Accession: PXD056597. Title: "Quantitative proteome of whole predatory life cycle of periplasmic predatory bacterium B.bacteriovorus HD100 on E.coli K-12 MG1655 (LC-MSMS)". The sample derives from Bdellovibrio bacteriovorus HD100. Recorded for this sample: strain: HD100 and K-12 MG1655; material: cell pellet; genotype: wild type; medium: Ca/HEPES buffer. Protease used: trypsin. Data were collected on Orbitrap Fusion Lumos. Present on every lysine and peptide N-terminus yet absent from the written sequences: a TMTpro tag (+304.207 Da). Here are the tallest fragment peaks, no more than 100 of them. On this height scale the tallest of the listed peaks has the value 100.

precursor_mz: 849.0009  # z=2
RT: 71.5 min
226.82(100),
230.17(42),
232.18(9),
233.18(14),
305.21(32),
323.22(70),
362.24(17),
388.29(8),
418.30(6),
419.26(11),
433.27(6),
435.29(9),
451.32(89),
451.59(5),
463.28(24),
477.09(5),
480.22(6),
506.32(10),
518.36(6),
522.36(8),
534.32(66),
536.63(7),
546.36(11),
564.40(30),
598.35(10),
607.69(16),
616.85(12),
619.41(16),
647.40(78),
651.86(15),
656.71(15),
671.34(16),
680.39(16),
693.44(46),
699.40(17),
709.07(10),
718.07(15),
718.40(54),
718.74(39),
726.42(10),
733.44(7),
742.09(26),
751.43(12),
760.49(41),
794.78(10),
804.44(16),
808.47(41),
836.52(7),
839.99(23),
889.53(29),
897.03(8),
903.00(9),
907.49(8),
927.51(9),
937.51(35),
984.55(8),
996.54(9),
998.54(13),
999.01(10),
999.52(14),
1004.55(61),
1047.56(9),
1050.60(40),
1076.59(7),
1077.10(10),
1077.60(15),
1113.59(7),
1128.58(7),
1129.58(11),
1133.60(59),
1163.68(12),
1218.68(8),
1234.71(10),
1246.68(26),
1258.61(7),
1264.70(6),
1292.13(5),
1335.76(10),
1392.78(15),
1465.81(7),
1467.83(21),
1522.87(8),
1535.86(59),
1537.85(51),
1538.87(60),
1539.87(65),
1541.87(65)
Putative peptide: GTAILEDELK, probability 0.99
Calculated monoisotopic mass: 1695.9904 Da | Precursor error: -1.9 ppm | Intensity explained: 41% | Bond coverage: 9 of 9 | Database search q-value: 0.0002 | Taxon: Bdellovibrio bacteriovorus | Neutral mass: 1695.987 Da
Assigned peaks:
451.32	y1
647.40	b4
534.32	b3
1004.55	b7
1133.60	b8
693.44	y3
808.47	y4
760.49	b5
1050.60	y6
937.51	y5
305.21	tag ion
564.40	y2
889.53	b6
1246.68	b9
463.28	b2
839.99	precursor-H2O²⁺
362.24	b1
619.41	a4
1163.68	y7
1335.76	y9
1234.71	y8
506.32	a3
435.29	a2
1218.68	a9